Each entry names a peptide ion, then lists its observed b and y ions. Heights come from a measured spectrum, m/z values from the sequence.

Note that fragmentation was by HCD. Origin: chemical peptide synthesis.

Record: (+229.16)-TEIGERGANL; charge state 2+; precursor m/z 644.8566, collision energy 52
(132.102, 5) <y1>;(246.145, 6) <y2>;(317.182, 2) <y3>;(331.218, 34) <b1>;(458.258, 4) <b6^2>;(460.260, 100) <b2>;
(530.305, 7) <y5>;(573.345, 23) <b3>;(630.366, 30) <b4>;(716.369, 11) <y7>;(759.409, 14) <b5>;(829.453, 4) <y8>

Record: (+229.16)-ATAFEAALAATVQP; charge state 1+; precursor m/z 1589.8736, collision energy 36
(301.207, 15) <b1>;(402.255, 22) <b2>;(473.292, 33) <b3>;(620.361, 30) <b4>;(749.403, 73) <b5>;(820.440, 83) <b6>;
(891.477, 100) <b7>;(1004.561, 46) <b8>;(1075.599, 27) <b9>

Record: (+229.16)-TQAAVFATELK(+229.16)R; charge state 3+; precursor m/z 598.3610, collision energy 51
(175.119, 81) <y1>;(266.692, 2) <y2^2>;(323.234, 5) <y3^2>;(331.218, 35) <b1>;(459.276, 70) <b2>;(530.314, 98) <b3>;
(532.377, 4) <y2>;(547.332, 3) <y7^2>;(601.351, 100) <b4>;(645.461, 7) <y3>;(700.419, 38) <b5>;(774.503, 3) <y4>;
(847.488, 8) <b6>;(875.551, 3) <y5>;(918.525, 3) <b7>;(946.588, 5) <y6>;(1019.572, 1) <b8>;(1093.657, 6) <y7>;
(1192.725, 2) <y8>;(1263.762, 3) <y9>;(1334.799, 1) <y10>

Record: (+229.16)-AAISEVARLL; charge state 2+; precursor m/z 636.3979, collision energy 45
(132.102, 6) <y1>;(245.186, 19) <y2>;(301.207, 94) <b1>;(372.244, 100) <b2>;(401.287, 11) <y3>;(472.324, 9) <y4>;
(485.328, 55) <b3>;(514.309, 13) <b8^2>;(570.851, 1) <b9^2>;(571.393, 23) <y5>;(572.361, 37) <b4>;(701.403, 94) <b5>;
(787.467, 12) <y7>;(800.472, 22) <b6>;(871.509, 13) <b7>;(900.551, 6) <y8>;(971.588, 10) <y9>

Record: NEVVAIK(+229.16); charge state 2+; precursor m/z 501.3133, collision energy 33
(244.093, 77) <b2>;(343.161, 72) <b3>;(376.276, 100) <y1>;(442.230, 7) <b4>;(489.360, 63) <y2>;(560.397, 100) <y3>;
(659.465, 96) <y4>;(758.534, 29) <y5>

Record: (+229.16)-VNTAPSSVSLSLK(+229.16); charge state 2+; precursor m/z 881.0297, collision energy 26
(329.239, 40) <b1>;(376.276, 36) <y1>;(443.282, 17) <b2>;(489.360, 13) <y2>;(544.329, 27) <b3>;(573.850, 4) <y9^2>;
(576.392, 25) <y3>;(609.369, 2) <y10^2>;(615.366, 100) <b4>;(689.476, 7) <y4>;(712.419, 2) <b5>;(776.508, 23) <y5>;
(799.451, 4) <b6>;(875.576, 5) <y6>;(886.483, 6) <b7>;(962.608, 5) <y7>;(985.552, 12) <b8>;(1049.640, 4) <y8>;
(1072.584, 5) <b9>;(1146.693, 95) <y9>;(1185.668, 10) <b10>;(1217.730, 17) <y10>;(1272.700, 7) <b11>;(1318.778, 9) <y11>;
(1385.784, 11) <b12>;(1432.821, 27) <y12>

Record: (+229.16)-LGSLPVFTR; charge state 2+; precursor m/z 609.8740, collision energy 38
(175.119, 59) <y1>;(276.167, 9) <y2>;(343.254, 33) <b1>;(400.276, 13) <b2>;(423.235, 6) <y3>;(487.308, 32) <b3>;
(522.303, 2) <y4>;(600.392, 100) <b4>;(619.356, 30) <y5>;(697.445, 8) <b5>;(732.440, 7) <y6>;(796.513, 54) <b6>;
(819.472, 8) <y7>;(876.494, 51) <y8>;(943.581, 16) <b7>;(1044.629, 10) <b8>

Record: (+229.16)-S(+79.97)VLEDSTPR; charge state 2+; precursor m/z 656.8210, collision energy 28
(175.119, 14) <y1>;(272.172, 19) <y2>;(373.219, 4) <y3>;(397.169, 19) <b1>;(460.251, 100) <y4>;(496.237, 3) <b2>;
(575.278, 18) <y5>;(609.321, 9) <b3>;(704.321, 11) <y6>;(738.364, 10) <b4>;(817.405, 13) <y7>;(853.391, 32) <b5>;
(916.473, 15) <y8>;(940.423, 3) <b6>

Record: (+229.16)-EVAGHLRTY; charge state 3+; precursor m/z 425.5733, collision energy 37
(182.081, 6) <y1>;(283.129, 8) <y2>;(345.190, 22) <y5^2>;(359.213, 100) <b1>;(362.203, 8) <b5^2>;(373.701, 4) <y6^2>;
(409.219, 2) <y7^2>;(418.745, 2) <b6^2>;(439.230, 22) <y3>;(458.281, 93) <b2>;(529.318, 58) <b3>;(552.314, 99) <y4>;
(586.340, 98) <b4>;(689.373, 19) <y5>;(723.399, 6) <b5>;(746.394, 30) <y6>;(817.432, 13) <y7>;(916.500, 4) <y8>